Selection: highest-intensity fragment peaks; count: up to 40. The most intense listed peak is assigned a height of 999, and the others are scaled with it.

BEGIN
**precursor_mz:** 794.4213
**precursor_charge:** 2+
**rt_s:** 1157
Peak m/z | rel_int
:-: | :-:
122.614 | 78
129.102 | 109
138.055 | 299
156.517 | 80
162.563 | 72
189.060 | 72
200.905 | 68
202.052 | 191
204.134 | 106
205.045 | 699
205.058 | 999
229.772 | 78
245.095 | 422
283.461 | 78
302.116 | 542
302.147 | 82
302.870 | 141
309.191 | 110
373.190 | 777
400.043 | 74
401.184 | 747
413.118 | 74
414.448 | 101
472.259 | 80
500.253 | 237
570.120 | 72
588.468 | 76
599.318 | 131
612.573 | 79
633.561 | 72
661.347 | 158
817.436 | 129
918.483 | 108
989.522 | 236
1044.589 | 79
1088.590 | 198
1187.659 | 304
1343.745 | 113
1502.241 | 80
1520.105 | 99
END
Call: [Acetyl]-AMGVVVATGVNTEIGK
Posterior probability: 0.85
Modified residues: acetylation on the N-terminus | Calculated mass: 1586.8338 Da | Precursor mass error: -3.6 ppm | Bond coverage: 9 of 15 | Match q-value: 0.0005 | Protein: Sarcoplasmic/endoplasmic reticulum calcium ATPase 2 (Atp2a2, O55143) | Residues: 219-234 | Species: Mus musculus | Precursor neutral mass: 1586.828 Da
Peak identities: 204.134 is y2, 661.347 is y6, 817.436 is y8, 918.483 is y9, 989.522 is y10, 1088.590 is y11, 1187.659 is y12, 1343.745 is y14, 245.095 is b2, 302.116 is b3, 401.184 is b4, 500.253 is b5, 599.318 is b6, 129.102 is y1-H2O, 373.190 is a4, 472.259 is a5

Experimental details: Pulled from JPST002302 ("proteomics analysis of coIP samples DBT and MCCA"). Taxon: Mus musculus. Digestion enzyme: trypsin. Setup: Q Exactive, HCD.